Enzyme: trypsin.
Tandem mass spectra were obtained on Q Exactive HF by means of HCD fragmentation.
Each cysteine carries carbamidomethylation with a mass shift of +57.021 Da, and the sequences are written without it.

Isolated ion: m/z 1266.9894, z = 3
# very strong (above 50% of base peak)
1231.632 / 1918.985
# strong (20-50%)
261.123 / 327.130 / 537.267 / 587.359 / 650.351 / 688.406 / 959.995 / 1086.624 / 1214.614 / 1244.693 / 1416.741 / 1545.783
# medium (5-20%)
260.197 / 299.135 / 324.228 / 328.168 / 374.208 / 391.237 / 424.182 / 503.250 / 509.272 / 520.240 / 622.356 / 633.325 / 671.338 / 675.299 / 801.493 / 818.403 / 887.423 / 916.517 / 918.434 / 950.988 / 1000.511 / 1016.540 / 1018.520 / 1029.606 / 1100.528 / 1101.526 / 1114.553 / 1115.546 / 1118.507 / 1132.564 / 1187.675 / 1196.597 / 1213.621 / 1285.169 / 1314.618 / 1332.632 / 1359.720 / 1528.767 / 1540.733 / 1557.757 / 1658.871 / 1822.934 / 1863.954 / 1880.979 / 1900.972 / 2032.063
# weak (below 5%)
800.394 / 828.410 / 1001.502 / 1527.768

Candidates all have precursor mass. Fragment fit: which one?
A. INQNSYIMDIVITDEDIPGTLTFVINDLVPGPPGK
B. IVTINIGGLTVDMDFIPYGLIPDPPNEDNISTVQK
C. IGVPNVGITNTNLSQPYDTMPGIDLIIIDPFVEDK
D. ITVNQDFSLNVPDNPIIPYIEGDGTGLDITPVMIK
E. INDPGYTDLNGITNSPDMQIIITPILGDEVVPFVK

Answer: D

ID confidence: 99%
Marked peaks:
- 260.20: y2
- 391.24: y3
- 587.36: y5
- 688.41: y6
- 801.49: y7
- 916.52: y8
- 1029.61: y9
- 1086.62: y10
- 1187.68: y11
- 1244.69: y12
- 1359.72: y13
- 1416.74: y14
- 1545.78: y15
- 1658.87: y16
- 1918.99: y18
- 960.00: y18²⁺
- 2032.06: y19
- 1016.54: y19²⁺
- 671.34: b6
- 818.40: b7
- 1018.52: b9
- 1132.56: b10
- 1231.63: b11
- 1557.76: b14
- 1880.98: b17
- 374.21: y3-NH3
- 1527.77: y15-H2O
- 1528.77: y15-NH3
- 1900.97: y18-H2O
- 950.99: y18-H2O²⁺
- 800.39: b7-H2O
- 887.42: b8-H2O
- 1000.51: b9-H2O
- 1001.50: b9-NH3
- 1114.55: b10-H2O
- 1115.55: b10-NH3
- 1213.62: b11-H2O
- 1214.61: b11-NH3
- 1540.73: b14-NH3
- 1863.95: b17-NH3
- 261.12: internal-PY
- 324.23: internal-PII
- 327.13: internal-PDN
- 328.17: internal-PVM
- 424.18: internal-PDNP
- 503.25: internal-PYIE
- 537.27: internal-PDNPI
- 650.35: internal-PDNPII
- 675.30: internal-PYIEGD